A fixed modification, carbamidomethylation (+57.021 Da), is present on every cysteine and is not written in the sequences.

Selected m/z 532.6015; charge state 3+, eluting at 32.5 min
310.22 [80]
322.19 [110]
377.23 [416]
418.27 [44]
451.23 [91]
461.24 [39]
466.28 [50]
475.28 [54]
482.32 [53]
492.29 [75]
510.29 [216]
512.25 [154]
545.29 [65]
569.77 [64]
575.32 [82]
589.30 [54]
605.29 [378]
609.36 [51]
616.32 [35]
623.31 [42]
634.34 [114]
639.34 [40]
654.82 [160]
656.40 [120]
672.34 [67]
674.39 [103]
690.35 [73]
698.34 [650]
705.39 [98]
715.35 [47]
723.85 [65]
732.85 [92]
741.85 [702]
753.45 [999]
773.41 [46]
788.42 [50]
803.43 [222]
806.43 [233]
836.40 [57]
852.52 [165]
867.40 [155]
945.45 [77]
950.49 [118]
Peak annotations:
322.19: y2
451.23: y3
512.25: y8 2+
569.77: y9 2+
605.29: y10 2+
654.82: y11 2+
698.34: y12 2+
732.85: y13-H2O 2+
741.85: y13 2+
867.40: y7
What it could be:
1) LSSVADRPFGDEFR (99%)
Monoisotopic mass: 1594.7740 Da
Precursor mass error: +5.4 ppm
Explained intensity: 39%
Neutral mass: 1594.783 Da
Residues the ladder does not order: P8-D11, F13-R14

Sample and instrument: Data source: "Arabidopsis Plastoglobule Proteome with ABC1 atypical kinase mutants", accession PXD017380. The sample material stems from Arabidopsis thaliana. Sample conditions: strain: Col-0; time: 2.5 weeks growth; medium: soil, 16 hour photoperiod. The peptides come from proteins digested with trypsin. Instrument: Q Exactive.